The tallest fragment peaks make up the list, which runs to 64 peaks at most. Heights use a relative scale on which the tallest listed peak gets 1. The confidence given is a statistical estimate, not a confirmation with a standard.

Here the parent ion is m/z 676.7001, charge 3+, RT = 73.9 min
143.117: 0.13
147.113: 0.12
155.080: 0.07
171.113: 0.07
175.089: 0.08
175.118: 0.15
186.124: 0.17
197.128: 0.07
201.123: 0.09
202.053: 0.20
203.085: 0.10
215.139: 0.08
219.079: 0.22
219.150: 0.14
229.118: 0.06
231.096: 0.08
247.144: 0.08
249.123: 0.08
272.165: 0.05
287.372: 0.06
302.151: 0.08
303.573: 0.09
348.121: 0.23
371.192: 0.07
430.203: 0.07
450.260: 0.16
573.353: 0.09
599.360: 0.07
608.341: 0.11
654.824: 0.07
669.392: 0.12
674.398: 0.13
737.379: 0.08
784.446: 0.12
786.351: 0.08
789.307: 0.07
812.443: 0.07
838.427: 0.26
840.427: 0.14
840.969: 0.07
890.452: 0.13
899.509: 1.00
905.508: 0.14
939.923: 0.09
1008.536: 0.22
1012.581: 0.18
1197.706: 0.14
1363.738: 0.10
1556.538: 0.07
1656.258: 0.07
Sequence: AM[+15.9949]EIADALGKIPQTVLWR
Estimated probability: 99%
PTMs: oxidation on M2
Elemental formula: C91H150N24O26S
Precursor neutral mass: 2027.078 Da
Residues whose order the peaks leave open: A1-M2, A5-L8, G9-K10, P12-Q13, V15-W17
Identified fragments: int(LG-CO) = 143.117, b2-CH4SO = 155.080, int(LG) = 171.113, y1 = 175.118, int(GK) = 186.124, int(TV) = 201.123, b2 = 219.079, b3 = 348.121, int(IADA) = 371.192, y7 2+ = 450.260, y4 = 573.353, y10 2+ = 599.360, y5 = 674.398, y14 2+ = 784.446, y7 = 899.509, y16 2+ = 905.508, y8 = 1012.581, y10 = 1197.706

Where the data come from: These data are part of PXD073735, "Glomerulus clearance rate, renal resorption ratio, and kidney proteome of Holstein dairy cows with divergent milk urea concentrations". The sample derives from Bos taurus. For digestion, trypsin was used. Instrument: Q Exactive HF.